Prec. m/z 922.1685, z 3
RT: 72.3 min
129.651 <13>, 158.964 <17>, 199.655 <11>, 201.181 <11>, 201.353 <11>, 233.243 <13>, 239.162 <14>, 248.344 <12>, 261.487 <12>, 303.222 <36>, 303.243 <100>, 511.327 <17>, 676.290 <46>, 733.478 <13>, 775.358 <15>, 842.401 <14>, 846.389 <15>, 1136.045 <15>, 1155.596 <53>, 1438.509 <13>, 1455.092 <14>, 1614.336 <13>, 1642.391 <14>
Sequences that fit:
#1 ILQGVPVFTIVDAQGAPLVAVGNDNEK | 60%
Measured neutral mass: 2763.484 Da
What each peak is: 511.327 (b5); 676.290 (y6); 775.358 (y7); 846.389 (y8); 1155.596 (y11)

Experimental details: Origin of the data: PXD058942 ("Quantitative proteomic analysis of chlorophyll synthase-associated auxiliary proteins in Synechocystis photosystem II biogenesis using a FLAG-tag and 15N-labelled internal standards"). The analysed material came from Synechocystis sp. PCC 6803. Sample conditions: strain: FLAG-ChlG/ΔchlG/ΔhliC; genotype: FLAG-tagged ChlG, chlG deletion, hliC knockout; material: thylakoid membranes; treatment: high light (300 µmol photons m-2 s-1); time: 2 h high light; medium: BG11; extract: anti-FLAG pulldown of FLAG-ChlG complexes. Digestion protease: trypsin. Data were collected on Q Exactive HF.